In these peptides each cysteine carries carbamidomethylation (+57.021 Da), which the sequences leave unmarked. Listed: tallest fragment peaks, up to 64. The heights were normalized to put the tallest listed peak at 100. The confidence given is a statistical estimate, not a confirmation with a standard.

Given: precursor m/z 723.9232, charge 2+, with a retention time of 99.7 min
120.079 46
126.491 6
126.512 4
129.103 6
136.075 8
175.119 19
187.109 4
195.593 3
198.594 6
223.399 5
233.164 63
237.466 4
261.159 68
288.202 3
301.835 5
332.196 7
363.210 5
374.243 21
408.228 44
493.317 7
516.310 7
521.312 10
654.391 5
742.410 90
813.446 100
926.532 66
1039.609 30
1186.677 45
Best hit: FIFLLAPEEVLR
Est. probability: 99%
Modifications: none
Molecular formula: C71H111N15O17
Calculated mass: 1445.8282 Da
Bond coverage: 8 of 11
Taxon: Sordaria macrospora
Measured neutral mass: 1445.832 Da
Order taken from the database: F1-I2, P7-E8, E9-V10
Peak annotations:
imm. F: 120.08
y1: 175.12
a2: 233.16
b2: 261.16
y2: 288.20
int. IFL: 374.24
b3: 408.23
a4: 493.32
y4: 516.31
b4: 521.31
y6: 742.41
y7: 813.45
y8: 926.53
y9: 1039.61
y10: 1186.68

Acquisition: The sample was sourced from Sordaria macrospora. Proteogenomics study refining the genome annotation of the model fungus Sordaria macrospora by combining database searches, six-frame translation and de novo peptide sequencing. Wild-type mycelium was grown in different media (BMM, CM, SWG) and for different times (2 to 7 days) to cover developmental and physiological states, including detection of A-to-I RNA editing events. The sample: strain: R19027 (wild type); genotype: wild type; genome: PRJNA391581; material: mycelium; time: 7 days; medium: BMM liquid medium; method: trypsin digestion, pH 8. Protein digestion was performed with trypsin.